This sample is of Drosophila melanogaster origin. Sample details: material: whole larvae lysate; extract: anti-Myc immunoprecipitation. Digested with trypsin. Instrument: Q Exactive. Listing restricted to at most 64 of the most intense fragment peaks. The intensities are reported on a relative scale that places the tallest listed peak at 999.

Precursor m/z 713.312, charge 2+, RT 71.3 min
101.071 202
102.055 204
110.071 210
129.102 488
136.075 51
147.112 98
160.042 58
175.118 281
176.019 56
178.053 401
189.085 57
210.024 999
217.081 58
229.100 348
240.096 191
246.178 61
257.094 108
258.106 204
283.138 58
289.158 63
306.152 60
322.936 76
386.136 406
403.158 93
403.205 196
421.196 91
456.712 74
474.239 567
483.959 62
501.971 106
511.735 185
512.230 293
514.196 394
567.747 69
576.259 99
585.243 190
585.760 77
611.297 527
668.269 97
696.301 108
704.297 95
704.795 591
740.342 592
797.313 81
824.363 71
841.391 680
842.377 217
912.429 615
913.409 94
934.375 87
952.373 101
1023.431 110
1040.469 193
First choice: C(pyrocam)IEQATEHANNR
Match probability: 0.75
Lower-ranked matches: n/a
Neutral mass: 1424.609 Da
Fragment assignments: 101.071: Imm-Q, 102.055: Imm-E, 110.071: Imm-H, 175.118: y1, 229.100: a2, 240.096: internal-EQ-18, 257.094: b2, 258.106: internal-EQ, 289.158: y2, 386.136: b3, 403.205: y3, 421.196: y7(2+), 456.712: y8(2+), 474.239: y4, 511.735: y9-18(2+), 512.230: y9-17(2+), 514.196: b4, 576.259: y10-18(2+), 585.243: b5, 611.297: y5, 668.269: b6-18, 704.297: precursor-18(2+), 704.795: precursor-17(2+), 740.342: y6, 797.313: b7-18, 824.363: y7-17, 841.391: y7, 912.429: y8, 934.375: b8-18, 952.373: b8, 1023.431: b9, 1040.469: y9